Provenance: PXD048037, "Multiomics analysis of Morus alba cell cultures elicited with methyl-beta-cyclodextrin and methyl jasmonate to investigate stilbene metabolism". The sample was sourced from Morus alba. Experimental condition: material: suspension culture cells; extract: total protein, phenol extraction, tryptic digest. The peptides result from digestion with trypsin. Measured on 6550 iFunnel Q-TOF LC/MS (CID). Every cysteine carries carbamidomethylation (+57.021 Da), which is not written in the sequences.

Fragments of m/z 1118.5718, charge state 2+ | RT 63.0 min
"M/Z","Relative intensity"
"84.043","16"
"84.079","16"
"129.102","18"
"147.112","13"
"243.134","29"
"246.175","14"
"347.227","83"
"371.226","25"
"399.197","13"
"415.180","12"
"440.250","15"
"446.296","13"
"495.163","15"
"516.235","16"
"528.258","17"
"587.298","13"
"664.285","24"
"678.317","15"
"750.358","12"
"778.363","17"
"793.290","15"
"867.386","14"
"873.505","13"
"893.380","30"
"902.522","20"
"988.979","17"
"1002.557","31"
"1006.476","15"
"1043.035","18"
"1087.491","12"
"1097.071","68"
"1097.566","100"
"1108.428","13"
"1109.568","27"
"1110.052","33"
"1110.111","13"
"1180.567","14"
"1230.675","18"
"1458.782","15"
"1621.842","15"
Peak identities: 147.112 -> y1+, 347.227 -> y3+, 446.296 -> y4+, 873.505 -> y7+, 1002.557 -> y8+, 1230.675 -> y10+, 1458.782 -> y12+, 1621.842 -> y13+, 243.134 -> b2+, 528.258 -> b5+, 778.363 -> b7+, 893.380 -> b8+, 1006.476 -> b9+, 129.102 -> y1-H2O+, 988.979 -> y17-NH3++, 1109.568 -> precursor-H2O++, 1110.052 -> precursor-NH3++, 415.180 -> int. EGVE, 84.043 -> imm. E-H2O
Best hit: LEGVESYDIDIEQQK[Carbamyl]VTVK
P(correct): 90%
Modifications: carbamylation on K15
Theoretical neutral mass: 2235.1271 Da
Intensity explained: 48%
Backbone bonds with an ion: 11 of 18
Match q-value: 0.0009